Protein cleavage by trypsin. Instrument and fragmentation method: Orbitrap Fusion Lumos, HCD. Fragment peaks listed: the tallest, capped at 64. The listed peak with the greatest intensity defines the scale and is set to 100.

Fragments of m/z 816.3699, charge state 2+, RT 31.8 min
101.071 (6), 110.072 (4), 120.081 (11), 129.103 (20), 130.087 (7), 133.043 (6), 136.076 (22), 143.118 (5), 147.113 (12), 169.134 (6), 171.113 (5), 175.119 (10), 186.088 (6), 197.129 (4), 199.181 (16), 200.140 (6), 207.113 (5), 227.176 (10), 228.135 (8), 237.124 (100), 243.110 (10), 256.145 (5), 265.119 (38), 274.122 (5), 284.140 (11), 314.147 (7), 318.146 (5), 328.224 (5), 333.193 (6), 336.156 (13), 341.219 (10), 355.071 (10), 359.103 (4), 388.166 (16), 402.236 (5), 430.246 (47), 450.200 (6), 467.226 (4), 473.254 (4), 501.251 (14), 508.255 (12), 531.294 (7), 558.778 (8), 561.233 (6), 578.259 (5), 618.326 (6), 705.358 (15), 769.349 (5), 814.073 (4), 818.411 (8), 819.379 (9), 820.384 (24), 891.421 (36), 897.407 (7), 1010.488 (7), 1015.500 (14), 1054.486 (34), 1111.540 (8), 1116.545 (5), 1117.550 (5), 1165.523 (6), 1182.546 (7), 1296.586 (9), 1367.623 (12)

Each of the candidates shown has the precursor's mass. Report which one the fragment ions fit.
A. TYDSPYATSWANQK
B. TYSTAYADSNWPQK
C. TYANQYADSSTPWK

Result: C, TYANQYADSSTPWK. Number of matched b and y ions: 3 for A, 3 for B and 16 for C.

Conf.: 99%
Annotation: 101.071 is immonium Q, 129.103 is y1-H2O+, 130.087 is y1-NH3+, 136.076 is immonium Y, 147.113 is y1+, 186.088 is int. AN, 237.124 is a2+, 243.110 is int. NQ, 256.145 is int. PW-CO, 265.119 is b2+, 284.140 is int. PW, 314.147 is int. ANQ, 318.146 is b3-H2O+, 333.193 is y2+, 336.156 is b3+, 430.246 is y3+, 450.200 is b4+, 531.294 is y4+, 561.233 is b5-NH3+, 578.259 is b5+, 618.326 is y5+, 705.358 is y6+, 820.384 is y7+, 891.421 is y8+, 1054.486 is y9+, 1165.523 is y10-NH3+, 1182.546 is y10+, 1296.586 is y11+, 1367.623 is y12+